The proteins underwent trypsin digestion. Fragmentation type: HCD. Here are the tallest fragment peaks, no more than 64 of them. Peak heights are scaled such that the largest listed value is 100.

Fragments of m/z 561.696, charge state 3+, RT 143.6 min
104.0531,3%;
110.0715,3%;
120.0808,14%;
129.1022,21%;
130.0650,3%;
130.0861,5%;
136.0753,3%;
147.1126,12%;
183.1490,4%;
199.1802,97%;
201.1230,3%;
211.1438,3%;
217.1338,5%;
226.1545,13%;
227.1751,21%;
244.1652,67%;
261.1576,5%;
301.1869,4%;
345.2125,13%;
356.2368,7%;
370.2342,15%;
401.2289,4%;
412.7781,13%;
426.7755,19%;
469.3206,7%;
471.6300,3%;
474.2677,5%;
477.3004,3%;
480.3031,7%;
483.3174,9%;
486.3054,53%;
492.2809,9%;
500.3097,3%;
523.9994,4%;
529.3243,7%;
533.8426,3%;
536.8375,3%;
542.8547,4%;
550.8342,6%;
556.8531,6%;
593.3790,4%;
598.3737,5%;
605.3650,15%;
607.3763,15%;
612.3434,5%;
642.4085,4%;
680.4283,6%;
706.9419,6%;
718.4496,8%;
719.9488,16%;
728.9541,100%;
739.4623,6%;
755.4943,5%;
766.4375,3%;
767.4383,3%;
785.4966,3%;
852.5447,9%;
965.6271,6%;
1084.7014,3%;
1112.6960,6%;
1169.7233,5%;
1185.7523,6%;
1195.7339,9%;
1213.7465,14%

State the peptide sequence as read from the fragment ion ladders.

With m/z 561.696 and charge 3+, the precursor has a neutral mass of 1682.066 Da.

For the y series, read from the C-terminus and start from water plus a proton (19.018):
y1 147.1126: +128.0948 = K
y2 244.1652: +97.0526 = P
y3 345.2125: +101.0473 = T
y4 492.2809: +147.0684 = F
y5 605.3650: +113.0841 = L/I
y6 718.4496: +113.0846 = L/I
What is left from the last y ion to MH+: 964.62 = a gap of unknown composition

The b ladder begins at 1.007 (a proton) and is read from the N-terminus:
b2 227.1751: +226.1678 = a mass that would fit L/I + L/I
b 755.4943: +528.3192 = a gap of unknown composition
b 852.5447: +97.0504 = P
b 965.6271: +113.0824 = L/I

Result: [gap 226.1678][gap 528.3192]PLLLFTPK, incomplete where a mass is shown. L stands for leucine or isoleucine, which have the same mass.

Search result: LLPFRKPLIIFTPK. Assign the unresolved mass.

226.1678: LL, 226.168 by calculation
528.3192: PFRK, 528.317 by calculation
Peptide mass: 1682.065 Da (calculated).

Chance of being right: 99%
Ion assignments:
120.0808: F immonium
129.1022: y1-H2O
130.0861: y1-NH3
147.1126: y1
183.1490: int. LP-CO
199.1802: a2
211.1438: int. LP
226.1545: y2-H2O
227.1751: b2
244.1652: y2
261.1576: int. IF
345.2125: y3
401.2289: int. PFR
426.7755: b7++
474.2677: y4-H2O
483.3174: b8++
486.3054: y12+++
492.2809: y4
523.9994: y13+++
529.3243: int. PFRK
605.3650: y5
680.4283: y11++
718.4496: y6
719.9488: y12-H2O++
728.9541: y12++
739.4623: int. PFRKPL
755.4943: b6
785.4966: y13++
852.5447: b7
965.6271: b8